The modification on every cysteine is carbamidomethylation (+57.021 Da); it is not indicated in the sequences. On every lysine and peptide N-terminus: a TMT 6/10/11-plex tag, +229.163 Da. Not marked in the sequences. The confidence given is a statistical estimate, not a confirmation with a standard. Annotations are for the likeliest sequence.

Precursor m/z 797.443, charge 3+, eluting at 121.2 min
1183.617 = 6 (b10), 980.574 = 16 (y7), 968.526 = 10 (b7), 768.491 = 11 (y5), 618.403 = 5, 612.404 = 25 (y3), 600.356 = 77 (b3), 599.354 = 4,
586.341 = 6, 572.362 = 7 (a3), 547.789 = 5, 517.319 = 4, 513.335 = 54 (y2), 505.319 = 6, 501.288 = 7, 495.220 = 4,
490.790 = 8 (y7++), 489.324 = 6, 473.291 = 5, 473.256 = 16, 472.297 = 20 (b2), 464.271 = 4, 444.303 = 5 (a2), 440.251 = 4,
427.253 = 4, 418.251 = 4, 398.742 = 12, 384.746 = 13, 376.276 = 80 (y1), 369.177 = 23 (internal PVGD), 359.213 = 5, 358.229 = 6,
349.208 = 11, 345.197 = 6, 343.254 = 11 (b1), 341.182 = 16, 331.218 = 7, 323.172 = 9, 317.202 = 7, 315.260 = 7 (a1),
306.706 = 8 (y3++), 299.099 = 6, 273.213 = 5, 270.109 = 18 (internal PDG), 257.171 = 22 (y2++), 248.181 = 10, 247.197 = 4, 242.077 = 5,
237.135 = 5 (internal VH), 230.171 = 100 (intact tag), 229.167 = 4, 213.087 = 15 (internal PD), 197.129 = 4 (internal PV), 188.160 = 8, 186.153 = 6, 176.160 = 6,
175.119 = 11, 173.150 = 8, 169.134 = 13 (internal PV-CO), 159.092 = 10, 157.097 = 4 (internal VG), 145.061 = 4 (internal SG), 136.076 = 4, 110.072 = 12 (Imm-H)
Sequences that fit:
1) LEQPVGDSGAVGAPDGVVHK - confident, 99%
Mods: only the fixed ones; Molecular formula: C99[13C]8H174N26[15N]2O33; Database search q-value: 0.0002

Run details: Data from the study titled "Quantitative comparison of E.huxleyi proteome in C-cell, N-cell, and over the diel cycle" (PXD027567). The sample analysed here came from Emiliania huxleyi. Proteins were proteolysed with trypsin. Recorded with HCD fragmentation (instrument: Q Exactive HF).